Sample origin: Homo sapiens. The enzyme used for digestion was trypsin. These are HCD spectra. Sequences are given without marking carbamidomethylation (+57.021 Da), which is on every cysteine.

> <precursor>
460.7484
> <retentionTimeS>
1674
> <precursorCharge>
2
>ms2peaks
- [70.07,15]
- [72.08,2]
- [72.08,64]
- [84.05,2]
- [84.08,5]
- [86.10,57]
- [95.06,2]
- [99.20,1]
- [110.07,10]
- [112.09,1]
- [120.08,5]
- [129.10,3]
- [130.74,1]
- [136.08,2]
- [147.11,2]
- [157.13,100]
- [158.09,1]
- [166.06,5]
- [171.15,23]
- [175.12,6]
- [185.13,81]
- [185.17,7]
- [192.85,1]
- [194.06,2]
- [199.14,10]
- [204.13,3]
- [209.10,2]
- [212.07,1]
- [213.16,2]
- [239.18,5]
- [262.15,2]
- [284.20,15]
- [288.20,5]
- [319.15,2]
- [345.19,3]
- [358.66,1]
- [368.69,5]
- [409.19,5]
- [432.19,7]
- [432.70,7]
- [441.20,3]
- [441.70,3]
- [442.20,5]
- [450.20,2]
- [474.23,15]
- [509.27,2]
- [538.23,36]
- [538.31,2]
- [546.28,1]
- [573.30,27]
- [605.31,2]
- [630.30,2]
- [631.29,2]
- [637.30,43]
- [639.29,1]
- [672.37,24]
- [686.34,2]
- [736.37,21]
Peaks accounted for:
175.12	y1 +R
262.15	y2 +S
409.19	y3 +M(ox)
538.23	y4 +E
637.30	y5 +V
319.15	y5^2
736.37	y6 +V
368.69	y6^2
185.13	b2 +AL
284.20	b3 +V
158.09	y1-NH3
345.19	y3-CH4SO
474.23	y4-CH4SO
573.30	y5-CH4SO
672.37	y6-CH4SO
157.13	a2
171.15	int VV-CO
185.17	int LV-CO
199.14	int VV
213.16	int LV
72.08	immonium V
84.05	immonium E-H2O
86.10	immonium L/I
112.09	immonium R-NH3
Best candidate: ALVVEM(ox)SR (99%)
Mods: oxidation on M6
Chemical formula: C38H69N11O13S
Monoisotopic mass: 919.4797 Da
Precursor error: +2.8 ppm
Matched intensity: 83%
Precursor neutral mass: 919.482 Da
Residues the ladder does not order: A1-L2